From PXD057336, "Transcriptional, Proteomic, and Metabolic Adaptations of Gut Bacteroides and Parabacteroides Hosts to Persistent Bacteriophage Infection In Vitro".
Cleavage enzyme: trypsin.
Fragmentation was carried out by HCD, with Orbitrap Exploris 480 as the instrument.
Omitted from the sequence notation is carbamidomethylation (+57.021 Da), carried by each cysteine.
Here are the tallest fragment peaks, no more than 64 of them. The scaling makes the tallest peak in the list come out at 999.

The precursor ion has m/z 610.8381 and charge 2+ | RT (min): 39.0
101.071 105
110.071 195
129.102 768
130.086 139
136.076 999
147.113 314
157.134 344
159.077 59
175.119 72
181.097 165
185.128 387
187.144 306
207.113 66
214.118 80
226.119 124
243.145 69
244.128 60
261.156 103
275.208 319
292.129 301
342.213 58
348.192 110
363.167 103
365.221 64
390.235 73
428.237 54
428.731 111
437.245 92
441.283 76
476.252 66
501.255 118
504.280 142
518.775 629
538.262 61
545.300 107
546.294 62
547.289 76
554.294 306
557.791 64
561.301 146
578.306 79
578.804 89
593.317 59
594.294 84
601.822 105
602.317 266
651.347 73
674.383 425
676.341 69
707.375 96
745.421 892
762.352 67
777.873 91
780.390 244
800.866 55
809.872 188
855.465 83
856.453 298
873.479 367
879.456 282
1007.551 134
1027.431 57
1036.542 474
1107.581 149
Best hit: VNKVELNYNK [near certain]
PTMs: none
Monoisotopic mass: 1219.6561 Da
Error: +4.6 ppm
Matched intensity: 33%
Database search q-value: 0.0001
Measured neutral mass: 1219.662 Da
Annotation: 129.102 y1-H2O, 130.086 y1-NH3, 136.076 imm. Y, 147.113 y1, 214.118 b2, 243.145 y2-H2O, 244.128 y2-NH3, 261.156 y2, 342.213 b3, 441.283 b4, 504.280 y8++, 538.262 y4, 561.301 y9++, 602.317 prec-NH3++, 651.347 y5, 780.390 y6, 879.456 y7, 1007.551 y8